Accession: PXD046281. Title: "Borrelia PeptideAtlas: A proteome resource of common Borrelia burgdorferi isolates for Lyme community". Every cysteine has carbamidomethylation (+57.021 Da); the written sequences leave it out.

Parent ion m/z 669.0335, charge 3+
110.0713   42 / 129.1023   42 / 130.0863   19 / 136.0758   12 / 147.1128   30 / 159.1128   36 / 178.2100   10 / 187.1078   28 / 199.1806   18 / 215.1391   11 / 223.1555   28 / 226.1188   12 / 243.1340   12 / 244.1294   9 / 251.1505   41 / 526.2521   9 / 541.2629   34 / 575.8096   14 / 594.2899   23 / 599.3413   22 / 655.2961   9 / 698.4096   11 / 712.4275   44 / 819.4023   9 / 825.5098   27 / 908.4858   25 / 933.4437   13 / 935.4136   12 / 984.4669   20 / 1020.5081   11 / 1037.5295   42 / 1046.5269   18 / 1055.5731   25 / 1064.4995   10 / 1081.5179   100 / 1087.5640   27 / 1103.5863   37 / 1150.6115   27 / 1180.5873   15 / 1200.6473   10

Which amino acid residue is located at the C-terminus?
That is lysine (K).

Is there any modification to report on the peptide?
Yes, as follows: deamidation on N3.

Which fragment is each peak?
  147.1128 y1
  526.2521 y4
  655.2961 y5
  984.4669 y8
  1081.5179 y9
  541.2629 y9++
  1180.5873 y10
  599.3413 b5
  712.4275 b6
  825.5098 b7
  129.1023 y1-H2O
  130.0863 y1-NH3
  1064.4995 y9-NH3
  199.1806 a2
  136.0758 imm Y

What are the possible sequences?
IIN(deam)KEIIVPSNKESYEK
Estimated confidence: 99%
Alternatives: none

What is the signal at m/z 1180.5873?
m/z 1180.5873 represents y10, namely the last 10 residues (VPSNKESYEK), charge 1+.

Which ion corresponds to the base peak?
m/z: 1081.5179 | Ion: y9 | Description: the last 9 residues (PSNKESYEK), charge 1+

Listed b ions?
b5, b6 and b7.